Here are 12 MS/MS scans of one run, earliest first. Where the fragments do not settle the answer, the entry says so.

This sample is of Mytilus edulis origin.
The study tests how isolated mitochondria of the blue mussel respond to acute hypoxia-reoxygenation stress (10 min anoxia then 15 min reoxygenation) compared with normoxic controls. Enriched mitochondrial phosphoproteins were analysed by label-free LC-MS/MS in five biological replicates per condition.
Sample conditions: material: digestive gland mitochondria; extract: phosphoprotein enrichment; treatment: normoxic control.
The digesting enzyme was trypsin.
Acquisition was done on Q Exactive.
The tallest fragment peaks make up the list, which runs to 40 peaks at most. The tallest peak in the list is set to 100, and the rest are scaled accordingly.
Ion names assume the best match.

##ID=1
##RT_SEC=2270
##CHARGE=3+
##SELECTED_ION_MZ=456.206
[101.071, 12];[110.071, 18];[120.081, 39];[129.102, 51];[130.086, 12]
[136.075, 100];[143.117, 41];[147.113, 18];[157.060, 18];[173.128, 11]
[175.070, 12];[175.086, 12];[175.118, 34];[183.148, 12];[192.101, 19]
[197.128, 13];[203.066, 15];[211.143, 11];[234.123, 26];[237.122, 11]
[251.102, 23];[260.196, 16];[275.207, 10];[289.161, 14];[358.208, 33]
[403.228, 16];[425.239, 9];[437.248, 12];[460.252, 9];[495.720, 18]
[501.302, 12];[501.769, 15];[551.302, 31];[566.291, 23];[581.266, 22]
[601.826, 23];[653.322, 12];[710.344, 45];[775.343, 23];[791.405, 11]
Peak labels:
  147.11 y1 +K
  275.21 y2 +K
  501.30 y4 +PE
  129.10 y1-H2O
  130.09 y1-NH3
  101.07 a1
  136.08 imm. Y
Top hit: QDMYPDDPEKK via the M+1 peak
Match probability: 60%
Close rivals: another sequence or form, 40%

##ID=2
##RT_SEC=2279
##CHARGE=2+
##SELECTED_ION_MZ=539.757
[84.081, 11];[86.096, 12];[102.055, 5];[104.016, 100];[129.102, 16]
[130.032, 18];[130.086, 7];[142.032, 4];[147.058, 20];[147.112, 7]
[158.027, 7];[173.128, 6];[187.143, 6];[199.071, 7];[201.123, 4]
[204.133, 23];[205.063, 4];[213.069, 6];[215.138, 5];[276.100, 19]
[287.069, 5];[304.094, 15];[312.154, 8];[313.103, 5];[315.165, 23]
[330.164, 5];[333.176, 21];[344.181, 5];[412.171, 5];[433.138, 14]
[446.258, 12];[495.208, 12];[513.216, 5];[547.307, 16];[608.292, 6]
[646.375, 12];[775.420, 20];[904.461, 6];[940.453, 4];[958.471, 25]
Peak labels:
  147.11 y1 +K
  204.13 y2 +G
  333.18 y3 +E
  446.26 y4 +I
  547.31 y5 +T
  646.38 y6 +V
  775.42 y7 +E
  904.46 y8 +E
  304.09 b2 +C(pam)E
  433.14 b3 +E
  129.10 y1-H2O
  130.09 y1-NH3
  315.17 y3-H2O
  147.06 a1
  276.10 a2
  173.13 int. VT-CO
  187.14 int. TI-CO
  201.12 int. VT
  215.14 int. TI
  312.15 int. EVT-H2O
  330.16 int. EVT
  344.18 int. TIE
  84.08 imm. K-NH3
  86.10 imm. L/I
  102.06 imm. E
Top hit: C(pam)EEVTIEGK
Match probability: 90%
Matched intensity: 58%
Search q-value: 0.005
Order not shown by the fragments: none

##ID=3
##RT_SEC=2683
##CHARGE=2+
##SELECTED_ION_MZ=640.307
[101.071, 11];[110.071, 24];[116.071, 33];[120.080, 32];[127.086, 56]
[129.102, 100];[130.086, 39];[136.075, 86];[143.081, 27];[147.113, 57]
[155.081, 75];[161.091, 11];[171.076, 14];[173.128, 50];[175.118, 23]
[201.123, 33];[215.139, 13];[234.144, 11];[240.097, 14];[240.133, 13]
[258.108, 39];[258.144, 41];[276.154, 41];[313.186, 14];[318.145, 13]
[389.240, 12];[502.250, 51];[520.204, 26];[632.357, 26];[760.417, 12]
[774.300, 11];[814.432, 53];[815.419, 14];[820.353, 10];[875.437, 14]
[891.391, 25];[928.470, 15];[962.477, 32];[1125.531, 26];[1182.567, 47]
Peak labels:
  147.11 y1 +K
  276.15 y2 +E
  389.24 y3 +I
  632.36 y6 +GSV
  760.42 y7 +Q
  875.44 y8 +D
  962.48 y9 +S
  1125.53 y10 +Y
  1182.57 y11 +G
  155.08 b2 +PG
  318.15 b3 +Y
  520.20 b5 +SD
  891.39 b9
  129.10 y1-H2O
  130.09 y1-NH3
  258.14 y2-H2O
  774.30 b8-H2O
  127.09 a2
  101.07 imm. Q
  136.08 imm. Y
Top hit: PGYSDQGSVIEK
Match probability: 90%
Matched intensity: 60%
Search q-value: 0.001
Order not shown by the fragments: G7-V9

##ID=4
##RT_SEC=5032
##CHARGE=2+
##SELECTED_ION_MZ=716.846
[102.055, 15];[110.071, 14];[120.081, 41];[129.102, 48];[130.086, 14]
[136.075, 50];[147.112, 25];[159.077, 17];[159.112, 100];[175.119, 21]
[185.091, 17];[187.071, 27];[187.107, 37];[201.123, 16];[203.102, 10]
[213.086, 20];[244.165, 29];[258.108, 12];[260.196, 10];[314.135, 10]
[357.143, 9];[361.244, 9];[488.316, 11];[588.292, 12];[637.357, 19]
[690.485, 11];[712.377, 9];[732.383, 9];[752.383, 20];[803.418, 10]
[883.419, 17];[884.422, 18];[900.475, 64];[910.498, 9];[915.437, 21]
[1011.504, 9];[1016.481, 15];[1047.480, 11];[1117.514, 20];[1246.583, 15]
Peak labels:
  147.11 y1 +K
  244.17 y2 +P
  883.42 y7
  1011.50 y8 +K
  187.07 b2 +DA
  258.11 b3 +A
  129.10 y1-H2O
  130.09 y1-NH3
  159.08 a2
  102.06 imm. E
  120.08 imm. F
  136.08 imm. Y
  884.42 y7 isotope
Top hit: DAAYKFDFETPK via the M+1 peak
Match probability: 99%
Matched intensity: 38%
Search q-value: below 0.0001
Order not shown by the fragments: D1-A2, F6-T10

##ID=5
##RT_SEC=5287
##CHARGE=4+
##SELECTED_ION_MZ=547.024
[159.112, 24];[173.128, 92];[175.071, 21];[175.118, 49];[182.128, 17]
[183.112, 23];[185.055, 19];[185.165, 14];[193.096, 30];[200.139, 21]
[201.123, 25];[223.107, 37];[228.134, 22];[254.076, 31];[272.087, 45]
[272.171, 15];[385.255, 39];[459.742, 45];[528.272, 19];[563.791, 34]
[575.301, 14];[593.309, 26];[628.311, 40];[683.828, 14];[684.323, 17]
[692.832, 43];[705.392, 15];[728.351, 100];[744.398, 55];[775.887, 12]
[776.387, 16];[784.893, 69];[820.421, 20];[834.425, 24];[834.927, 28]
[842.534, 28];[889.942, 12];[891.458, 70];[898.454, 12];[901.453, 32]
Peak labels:
  175.12 y1 +R
  593.31 y4 +RFD
  459.74 y7++ +PID
  528.27 y8++ +H
  563.79 y9++ +A
  628.31 y10++ +E
  692.83 y11++ +E
  728.35 y12++ +A
  784.89 y13++ +L
  834.43 y14++ +V
  898.45 y15++ +Q
  575.30 y4-H2O
  901.45 y7-NH3
  683.83 y11-H2O++
  684.32 y11-NH3++
  775.89 y13-H2O++
  776.39 y13-NH3++
  889.94 y15-NH3++
  185.06 b2-H2O
  272.09 b3-H2O
  175.07 a2
  200.14 int. VQ-CO
  228.13 int. VQ
  834.93 y14++ isotope
Top hit: DSSVQVLAEEAHPIDRFDR via the M+1 peak
Match probability: 99%
Matched intensity: 58%
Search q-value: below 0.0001
Order not shown by the fragments: D1-V4, P13-D15, R16-D18

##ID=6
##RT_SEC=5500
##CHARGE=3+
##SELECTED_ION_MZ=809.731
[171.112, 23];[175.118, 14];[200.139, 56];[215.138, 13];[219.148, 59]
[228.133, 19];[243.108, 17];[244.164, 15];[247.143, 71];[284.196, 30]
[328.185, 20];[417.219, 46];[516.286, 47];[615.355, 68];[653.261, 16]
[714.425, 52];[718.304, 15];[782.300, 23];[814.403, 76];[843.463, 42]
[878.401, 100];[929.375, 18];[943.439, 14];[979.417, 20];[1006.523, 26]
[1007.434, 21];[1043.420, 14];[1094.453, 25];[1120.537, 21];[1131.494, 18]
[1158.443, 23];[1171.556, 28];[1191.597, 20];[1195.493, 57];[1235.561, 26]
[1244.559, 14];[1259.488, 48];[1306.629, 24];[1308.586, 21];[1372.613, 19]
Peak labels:
  175.12 y1 +R
  417.22 y4 +GGQ
  516.29 y5 +V
  615.36 y6 +V
  714.43 y7 +V
  843.46 y8 +E
  1006.52 y9 +Y
  1191.60 y11 +AN
  1306.63 y12 +D
  228.13 b2 +NI
  1120.54 b9
  1235.56 b10 +D
  200.14 a2
  243.11 int. GGQ
  328.19 int. EVV
Top hit: NINQFIM(ox)DKDANYEVVVGGQR via the M+1 peak
Match probability: 98%
Matched intensity: 39%
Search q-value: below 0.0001
Order not shown by the fragments: N1-I2, N3-K9, A11-N12, G18-Q20

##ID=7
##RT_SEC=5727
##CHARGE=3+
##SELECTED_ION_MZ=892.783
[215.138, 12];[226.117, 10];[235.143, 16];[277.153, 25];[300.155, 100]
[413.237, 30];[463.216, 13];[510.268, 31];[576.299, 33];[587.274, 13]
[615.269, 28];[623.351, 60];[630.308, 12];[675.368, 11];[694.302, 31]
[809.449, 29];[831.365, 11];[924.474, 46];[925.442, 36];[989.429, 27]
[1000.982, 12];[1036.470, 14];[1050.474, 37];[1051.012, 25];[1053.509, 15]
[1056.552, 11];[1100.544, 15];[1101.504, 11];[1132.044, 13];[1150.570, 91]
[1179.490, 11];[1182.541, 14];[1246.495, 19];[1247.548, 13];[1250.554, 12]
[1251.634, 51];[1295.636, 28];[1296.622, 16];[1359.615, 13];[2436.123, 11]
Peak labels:
  694.30 y6
  831.37 y7 +H
  989.43 y9 +GT
  1359.62 y12 +IEQ
  1000.98 y18++
  1132.04 y20++ +YV
  300.16 b3 +ADI
  413.24 b4 +I
  576.30 b5 +Y
  675.37 b6 +V
  630.31 y6-CH4SO
  1182.54 y11-CH4SO
  1056.55 b10-H2O
Top hit: ADIIYVVDKGEIIEQGTHGDLM(ox)DK via the M+1 peak
Match probability: 90%
Matched intensity: 32%
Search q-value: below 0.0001
Order not shown by the fragments: A1-I3, V7-I12, I13-Q15, G16-T17, G19-K24

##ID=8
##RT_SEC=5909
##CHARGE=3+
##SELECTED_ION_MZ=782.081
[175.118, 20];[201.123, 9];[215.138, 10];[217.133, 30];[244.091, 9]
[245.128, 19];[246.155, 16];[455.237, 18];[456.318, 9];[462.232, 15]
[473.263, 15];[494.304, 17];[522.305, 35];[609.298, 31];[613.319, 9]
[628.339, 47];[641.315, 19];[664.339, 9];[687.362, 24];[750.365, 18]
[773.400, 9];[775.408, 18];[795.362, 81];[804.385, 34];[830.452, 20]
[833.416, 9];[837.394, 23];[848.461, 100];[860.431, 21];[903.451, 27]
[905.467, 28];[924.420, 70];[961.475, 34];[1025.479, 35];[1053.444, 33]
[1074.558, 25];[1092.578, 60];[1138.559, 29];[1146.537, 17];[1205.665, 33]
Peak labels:
  750.37 y6
  837.39 y7 +S
  924.42 y8 +S
  1025.48 y9 +T
  1138.56 y10 +L
  522.31 b5
  848.46 b8 +PTQ
  473.26 b9++ +P
  1092.58 b10 +F
  1205.67 b11 +I
  456.32 y4-CH4SO
  773.40 y7-CH4SO
  860.43 y8-CH4SO
  961.48 y9-CH4SO
  830.45 b8-H2O
  1074.56 b10-H2O
  903.45 b17-H2O++
  494.30 a5
  201.12 int. TV
  215.14 int. IT
  217.13 int. PF-CO
  245.13 int. PF
Top hit: AITVHPTQPFILTSSDDM(ox)LIK via the M+1 peak
Match probability: 90%
Matched intensity: 60%
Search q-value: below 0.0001
Order not shown by the fragments: A1-H5, P6-Q8, D16-K21

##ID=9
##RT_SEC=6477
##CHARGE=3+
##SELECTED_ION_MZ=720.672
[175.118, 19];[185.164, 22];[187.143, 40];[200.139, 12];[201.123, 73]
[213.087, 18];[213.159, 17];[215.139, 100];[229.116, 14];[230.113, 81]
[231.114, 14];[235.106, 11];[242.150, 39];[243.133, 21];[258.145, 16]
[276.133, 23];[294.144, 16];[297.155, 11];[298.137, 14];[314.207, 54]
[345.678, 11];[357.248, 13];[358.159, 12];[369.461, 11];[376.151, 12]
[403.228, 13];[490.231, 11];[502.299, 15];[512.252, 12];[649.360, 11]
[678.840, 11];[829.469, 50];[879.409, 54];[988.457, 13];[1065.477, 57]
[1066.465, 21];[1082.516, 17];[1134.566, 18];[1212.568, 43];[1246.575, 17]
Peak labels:
  502.30 y4
  649.36 y5 +F
  879.41 y7 +DD
  1065.48 y9 +GE
  229.12 b2 +DL
  376.15 b3 +M(ox)
  258.15 y2-NH3
  201.12 a2
  490.23 int. M(ox)KDV
Top hit: DLM(ox)KDVTQFGEDDFNLQK via the M+1 peak
Match probability: 90%
Matched intensity: 25%
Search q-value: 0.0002
Order not shown by the fragments: D1-L2, K4-F9, G10-E11, N15-K18

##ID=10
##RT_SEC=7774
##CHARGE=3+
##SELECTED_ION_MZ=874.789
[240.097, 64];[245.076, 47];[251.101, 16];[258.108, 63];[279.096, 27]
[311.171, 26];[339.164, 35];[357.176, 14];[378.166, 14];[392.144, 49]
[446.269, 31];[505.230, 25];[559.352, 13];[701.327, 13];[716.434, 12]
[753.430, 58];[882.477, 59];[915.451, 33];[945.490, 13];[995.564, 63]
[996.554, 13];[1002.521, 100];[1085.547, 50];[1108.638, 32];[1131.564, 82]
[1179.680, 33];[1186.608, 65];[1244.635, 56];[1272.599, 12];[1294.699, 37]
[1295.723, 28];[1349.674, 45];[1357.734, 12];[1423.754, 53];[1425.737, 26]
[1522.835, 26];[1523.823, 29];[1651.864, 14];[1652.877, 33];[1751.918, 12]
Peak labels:
  446.27 y4
  559.35 y5 +L
  753.43 y7 +GH
  882.48 y8 +E
  995.56 y9 +L
  1108.64 y10 +L
  1179.68 y11 +A
  1294.70 y12 +D
  1423.75 y13 +E
  1522.84 y14 +V
  1651.86 y15 +E
  258.11 b2 +EQ
  357.18 b3 +V
  240.10 b2-H2O
  339.16 b3-H2O
  245.08 int. ED
  1652.88 y15 isotope
Top hit: EQVLNTGEVEVEDALLEGHLGITR via the M+1 peak
Match probability: 95%
Matched intensity: 47%
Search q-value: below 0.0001
Order not shown by the fragments: E1-Q2, L4-V9, G18-H19, G21-R24

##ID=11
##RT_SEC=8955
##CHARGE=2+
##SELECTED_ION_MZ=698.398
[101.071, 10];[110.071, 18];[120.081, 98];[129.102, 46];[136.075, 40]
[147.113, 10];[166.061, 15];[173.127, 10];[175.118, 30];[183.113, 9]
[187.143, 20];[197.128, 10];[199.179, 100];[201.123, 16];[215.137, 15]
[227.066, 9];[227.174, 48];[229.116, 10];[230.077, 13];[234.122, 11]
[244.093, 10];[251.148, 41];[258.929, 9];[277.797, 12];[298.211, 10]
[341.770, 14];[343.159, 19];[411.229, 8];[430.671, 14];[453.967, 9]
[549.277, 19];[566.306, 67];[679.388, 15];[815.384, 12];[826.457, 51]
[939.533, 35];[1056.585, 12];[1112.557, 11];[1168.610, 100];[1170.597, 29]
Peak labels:
  175.12 y1 +R
  566.31 y4 +PFF
  679.39 y5 +L
  826.46 y6 +F
  939.53 y7 +I
  1168.61 y10 +GGD
  227.17 b2 +LL
  549.28 y4-NH3
  199.18 a2
  201.12 int. DI-CO
  229.12 int. DI
  230.08 int. GGD
  343.16 int. LGGD
  120.08 imm. F
Top hit: LLGGDIFLPFFR via the M+1 peak
Match probability: 99%
Matched intensity: 60%
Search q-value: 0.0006
Order not shown by the fragments: G3-D5, P9-F11

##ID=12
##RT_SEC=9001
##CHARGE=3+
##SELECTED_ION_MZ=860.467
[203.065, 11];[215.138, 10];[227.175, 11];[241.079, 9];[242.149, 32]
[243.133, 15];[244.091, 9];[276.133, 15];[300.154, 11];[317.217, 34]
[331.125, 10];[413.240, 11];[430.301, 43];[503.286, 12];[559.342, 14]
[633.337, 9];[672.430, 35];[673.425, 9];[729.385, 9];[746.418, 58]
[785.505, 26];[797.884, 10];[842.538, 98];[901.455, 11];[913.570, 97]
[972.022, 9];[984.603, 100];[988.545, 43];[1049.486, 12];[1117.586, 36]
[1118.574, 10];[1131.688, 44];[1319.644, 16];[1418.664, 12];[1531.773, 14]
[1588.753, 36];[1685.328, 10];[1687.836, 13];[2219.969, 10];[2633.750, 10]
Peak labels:
  317.22 y3 +GIK
  430.30 y4 +L
  559.34 y5 +E
  672.43 y6 +L
  785.51 y7 +L
  842.54 y8 +G
  913.57 y9 +A
  984.60 y10 +A
  1131.69 y11 +F
  633.34 b5
  746.42 b6 +I
  988.55 b8 +LE
  1117.59 b9 +E
  1319.64 b11 +SD
  797.88 b13++ +QF
  729.39 b6-NH3
  203.07 int. SD
  215.14 int. LE-CO
  227.18 int. IL
  242.15 int. QI
  243.13 int. LE
  244.09 int. DQ
  276.13 int. FQ
  300.15 int. ELG
  331.13 int. SDQ
  413.24 int. GLLE
Top hit: KTFQQILEESDQFAAGLLELGIK via the M+1 peak
Match probability: 99%
Matched intensity: 82%
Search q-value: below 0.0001
Order not shown by the fragments: K1-Q5, L7-E8, S10-D11, G21-K23